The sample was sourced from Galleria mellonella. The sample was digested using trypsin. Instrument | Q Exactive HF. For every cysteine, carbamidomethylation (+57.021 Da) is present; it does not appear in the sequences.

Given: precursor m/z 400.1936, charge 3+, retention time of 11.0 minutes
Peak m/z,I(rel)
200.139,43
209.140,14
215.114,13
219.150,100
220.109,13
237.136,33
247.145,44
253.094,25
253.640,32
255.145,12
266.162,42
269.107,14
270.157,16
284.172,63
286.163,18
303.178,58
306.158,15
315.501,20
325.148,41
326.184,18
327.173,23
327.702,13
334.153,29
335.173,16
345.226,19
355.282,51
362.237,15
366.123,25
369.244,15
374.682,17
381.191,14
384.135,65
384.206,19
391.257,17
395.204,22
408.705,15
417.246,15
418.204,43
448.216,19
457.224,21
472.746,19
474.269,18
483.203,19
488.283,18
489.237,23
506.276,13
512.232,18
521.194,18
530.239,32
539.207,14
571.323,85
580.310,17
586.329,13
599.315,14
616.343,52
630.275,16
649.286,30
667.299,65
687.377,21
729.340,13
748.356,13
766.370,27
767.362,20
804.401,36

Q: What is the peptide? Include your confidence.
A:
1. GEVFVHMDHK, probability 0.98

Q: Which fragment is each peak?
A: y2 284.17, y4 530.24, y5 667.30, y5^2 334.15, y6 766.37, y7^2 457.22, b6^2 335.17, y2-H2O 266.16, y3-H2O 381.19, y4-H2O 512.23, y5-H2O 649.29, y5-H2O^2 325.15, y6-H2O 748.36, y6-H2O^2 374.68, y7-H2O^2 448.22, HMD internal 384.14, FVH internal 384.21, VHMD internal 483.20, HMDH internal 521.19

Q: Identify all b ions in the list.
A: b6.

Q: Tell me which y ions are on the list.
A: y2, y4, y5, y6 and y7.